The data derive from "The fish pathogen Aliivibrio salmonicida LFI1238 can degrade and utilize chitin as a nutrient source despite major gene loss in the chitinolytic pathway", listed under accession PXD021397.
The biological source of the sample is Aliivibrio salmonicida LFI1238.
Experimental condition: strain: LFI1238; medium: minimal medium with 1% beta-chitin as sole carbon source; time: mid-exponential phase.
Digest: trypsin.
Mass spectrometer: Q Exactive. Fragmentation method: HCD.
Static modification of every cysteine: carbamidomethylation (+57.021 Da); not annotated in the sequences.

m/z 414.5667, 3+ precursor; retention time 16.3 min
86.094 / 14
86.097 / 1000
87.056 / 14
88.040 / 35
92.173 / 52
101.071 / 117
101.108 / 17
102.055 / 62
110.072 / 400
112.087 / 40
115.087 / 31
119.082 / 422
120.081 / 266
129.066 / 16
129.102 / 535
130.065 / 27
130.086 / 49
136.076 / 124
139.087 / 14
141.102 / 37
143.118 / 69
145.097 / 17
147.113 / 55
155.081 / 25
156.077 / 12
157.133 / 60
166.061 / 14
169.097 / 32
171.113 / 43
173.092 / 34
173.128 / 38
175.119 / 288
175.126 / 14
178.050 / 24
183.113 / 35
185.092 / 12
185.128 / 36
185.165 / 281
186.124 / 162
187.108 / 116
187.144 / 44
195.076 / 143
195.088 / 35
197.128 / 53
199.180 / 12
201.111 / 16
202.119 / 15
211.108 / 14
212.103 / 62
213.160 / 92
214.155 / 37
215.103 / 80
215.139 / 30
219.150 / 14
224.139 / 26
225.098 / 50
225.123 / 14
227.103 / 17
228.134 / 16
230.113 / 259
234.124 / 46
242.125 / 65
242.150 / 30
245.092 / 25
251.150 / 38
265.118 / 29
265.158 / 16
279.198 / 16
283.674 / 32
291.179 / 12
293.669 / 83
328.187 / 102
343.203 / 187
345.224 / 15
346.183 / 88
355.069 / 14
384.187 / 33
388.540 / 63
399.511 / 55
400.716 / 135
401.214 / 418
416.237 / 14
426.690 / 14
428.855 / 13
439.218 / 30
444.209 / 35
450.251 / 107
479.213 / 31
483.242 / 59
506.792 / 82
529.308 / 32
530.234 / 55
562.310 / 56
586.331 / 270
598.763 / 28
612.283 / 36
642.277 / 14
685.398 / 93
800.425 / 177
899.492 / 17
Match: TQLVDVGKPER - 0.99
PTMs: none; Chemical formula: C53H92N16O18; Intensity explained: 52%; Backbone bonds with an ion: 8 of 10; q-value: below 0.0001; Species: Aliivibrio salmonicida; Order not fixed by the main ion series: T1-Q2, P9-E10
Marked peaks: 86.097 imm. L/I; 401.214 y3; 175.119 y1; 185.165 int LV-CO; 586.331 y5; 230.113 b2; 800.425 y7; 186.124 int GK; 400.716 y7^2; 101.071 imm. Q; 187.108 int VD-CO; 450.251 y8^2; 328.187 int LVD; 685.398 y6; 213.160 int LV; 293.669 y5^2; 506.792 y9^2; 215.103 int VD; 102.055 imm. E; 212.103 b2-H2O; 562.310 y10-NH3^2; 112.087 imm. R-NH3; 214.155 int QL-CO; 88.040 imm. D; 384.187 y3-NH3; 529.308 y4; 242.150 int QL; 899.492 y8; 101.108 imm. K; 227.103 int PE; 265.158 y4^2; 201.111 y3^2; 202.119 a2